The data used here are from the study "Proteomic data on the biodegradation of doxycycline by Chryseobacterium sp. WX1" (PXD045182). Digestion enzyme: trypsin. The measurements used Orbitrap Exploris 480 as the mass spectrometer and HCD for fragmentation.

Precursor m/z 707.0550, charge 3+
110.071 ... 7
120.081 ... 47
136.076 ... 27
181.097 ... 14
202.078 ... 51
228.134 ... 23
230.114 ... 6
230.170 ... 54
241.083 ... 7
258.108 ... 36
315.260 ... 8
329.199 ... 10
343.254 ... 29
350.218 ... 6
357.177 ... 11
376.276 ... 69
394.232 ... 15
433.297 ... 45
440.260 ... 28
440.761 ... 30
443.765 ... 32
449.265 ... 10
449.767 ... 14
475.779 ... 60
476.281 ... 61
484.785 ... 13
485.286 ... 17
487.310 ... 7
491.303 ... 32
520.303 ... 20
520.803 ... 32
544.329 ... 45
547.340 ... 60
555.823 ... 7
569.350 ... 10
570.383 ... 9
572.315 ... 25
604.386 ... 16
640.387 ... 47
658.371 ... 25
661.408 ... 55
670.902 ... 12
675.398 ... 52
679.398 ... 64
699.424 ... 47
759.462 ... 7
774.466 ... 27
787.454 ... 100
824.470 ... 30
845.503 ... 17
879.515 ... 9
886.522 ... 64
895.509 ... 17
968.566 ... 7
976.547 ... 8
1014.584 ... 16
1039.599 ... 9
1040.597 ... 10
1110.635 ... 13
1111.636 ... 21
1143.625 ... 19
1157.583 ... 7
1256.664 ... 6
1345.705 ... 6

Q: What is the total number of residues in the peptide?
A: Peptide length = 15 residues.

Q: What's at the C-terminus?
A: K, that is, lysine.

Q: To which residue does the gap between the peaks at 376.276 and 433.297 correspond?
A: A residue mass of 57.021, that of glycine (G), matches the observed gap of 57.021.

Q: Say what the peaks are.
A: 376.276 -> y1+, 433.297 -> y2+, 547.340 -> y3+, 675.398 -> y4+, 774.466 -> y5+, 845.503 -> y6+, 976.547 -> y7+, 343.254 -> b1+, 569.350 -> b3+, 640.387 -> b4+, 787.454 -> b5+, 886.522 -> b6+, 1014.584 -> b7+, 1143.625 -> b8+, 1345.705 -> b10+, 658.371 -> y4-NH3+, 1256.664 -> b9-H2O+, 315.260 -> a1+, 759.462 -> a5+, 357.177 -> int VQE, 120.081 -> imm F, 230.170 -> tag ion

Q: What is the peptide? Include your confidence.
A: [TMT6plex]-LPEAFVQEMAVQNGK[TMT6plex]
Confidence in the match: 0.90

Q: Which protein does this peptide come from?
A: Protein translocase subunit SecY (secY, A0A1Z3W7D4, Chryseobacterium indologenes), residues 211 to 225 (other genes whose proteins hold it: 1).